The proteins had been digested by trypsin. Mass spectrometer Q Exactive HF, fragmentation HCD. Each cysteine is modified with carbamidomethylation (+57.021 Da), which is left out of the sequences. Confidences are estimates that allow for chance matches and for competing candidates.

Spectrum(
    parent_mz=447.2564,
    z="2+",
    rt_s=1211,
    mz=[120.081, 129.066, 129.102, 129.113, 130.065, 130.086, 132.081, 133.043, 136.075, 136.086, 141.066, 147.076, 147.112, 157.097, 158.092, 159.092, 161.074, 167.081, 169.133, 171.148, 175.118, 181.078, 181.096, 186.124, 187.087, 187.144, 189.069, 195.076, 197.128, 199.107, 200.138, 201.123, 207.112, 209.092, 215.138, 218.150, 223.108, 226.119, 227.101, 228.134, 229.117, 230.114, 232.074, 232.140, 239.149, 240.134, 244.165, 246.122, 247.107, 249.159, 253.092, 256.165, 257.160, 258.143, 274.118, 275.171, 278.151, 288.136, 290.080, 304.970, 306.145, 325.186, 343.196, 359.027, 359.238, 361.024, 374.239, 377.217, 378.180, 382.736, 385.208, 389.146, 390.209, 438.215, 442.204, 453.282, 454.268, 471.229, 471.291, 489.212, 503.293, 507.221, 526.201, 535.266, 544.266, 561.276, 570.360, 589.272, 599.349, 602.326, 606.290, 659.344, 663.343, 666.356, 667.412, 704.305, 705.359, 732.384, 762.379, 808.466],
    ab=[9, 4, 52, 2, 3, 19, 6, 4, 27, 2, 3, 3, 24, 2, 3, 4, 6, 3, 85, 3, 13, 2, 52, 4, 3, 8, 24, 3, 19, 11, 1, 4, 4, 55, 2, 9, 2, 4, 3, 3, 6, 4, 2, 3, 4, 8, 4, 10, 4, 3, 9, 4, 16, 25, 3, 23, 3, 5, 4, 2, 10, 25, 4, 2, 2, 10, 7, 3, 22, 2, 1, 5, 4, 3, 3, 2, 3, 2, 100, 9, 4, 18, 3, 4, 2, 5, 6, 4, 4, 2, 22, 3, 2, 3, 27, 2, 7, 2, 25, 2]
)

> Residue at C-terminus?
That is lysine (K).

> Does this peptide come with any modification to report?
None to report.

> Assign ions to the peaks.
147.112,y(1) +K
275.171,y(2) +Q
374.239,y(3) +V
471.291,y(4) +P
570.360,y(5) +V
667.412,y(6) +P
382.736,y(7)²⁺ +P
227.101,b(2) +EP
129.102,y(1)-H2O
130.086,y(1)-NH3
257.160,y(2)-H2O
258.143,y(2)-NH3
453.282,y(4)-H2O
454.268,y(4)-NH3
209.092,b(2)-H2O
306.145,b(3)-H2O
199.107,a(2)
325.186,PVQ internal

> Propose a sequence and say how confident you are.
EPPVPVQK (0.99)